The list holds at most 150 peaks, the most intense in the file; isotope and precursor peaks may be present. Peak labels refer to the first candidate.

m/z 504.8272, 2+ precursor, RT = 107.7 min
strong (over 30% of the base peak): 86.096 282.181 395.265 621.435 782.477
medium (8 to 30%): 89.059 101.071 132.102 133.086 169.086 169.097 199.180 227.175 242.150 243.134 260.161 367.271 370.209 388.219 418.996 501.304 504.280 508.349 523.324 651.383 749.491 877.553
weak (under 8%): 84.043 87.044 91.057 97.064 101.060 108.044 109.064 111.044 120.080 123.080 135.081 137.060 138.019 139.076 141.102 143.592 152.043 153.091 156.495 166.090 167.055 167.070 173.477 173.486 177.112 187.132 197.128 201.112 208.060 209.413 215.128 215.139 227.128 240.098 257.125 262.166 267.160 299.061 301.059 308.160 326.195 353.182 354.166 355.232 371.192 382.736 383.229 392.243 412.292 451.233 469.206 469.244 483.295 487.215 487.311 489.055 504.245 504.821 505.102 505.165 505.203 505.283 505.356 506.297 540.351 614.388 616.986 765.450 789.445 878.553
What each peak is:
- 132.102: y_1
- 260.161: y_2
- 388.219: y_3
- 501.304: y_4
- 614.388: y_5
- 782.477: y_7
- 227.175: b_2
- 395.265: b_4
- 508.349: b_5
- 621.435: b_6
- 749.491: b_7
- 877.553: b_8
- 242.150: y_2-H2O
- 243.134: y_2-NH3
- 370.209: y_3-H2O
- 371.192: y_3-NH3
- 483.295: y_4-H2O
- 765.450: y_7-NH3
- 199.180: a_2
- 367.271: a_4
- 141.102: internal PA-CO
- 169.097: internal PA
- 257.125: internal QQ
- 282.181: internal LPA
- 355.232: internal LLQ
- 523.324: internal PALLQ
- 651.383: internal PALLQQ
- 86.096: L/I immonium
- 101.071: Q immonium
- 878.553: b_8 isotope
Potential peptides:
* LLPALLQQI (0.60)
* LLPALLQQL (0.35)
Mass alone cannot separate the I and L versions.
Measured neutral mass: 1007.640 Da

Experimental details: Material from Homo sapiens was analysed. Recorded for this sample: run type: fraction series; strain: SK-N-MC expressing HLA-A*02:01; material: cells; health: Ewing sarcoma; treatment: untreated; extract: HLA class I peptides (bb7.2 immunoprecipitation); fraction: 2. Enzyme field: none; sample not digested. Instrument: Orbitrap Fusion.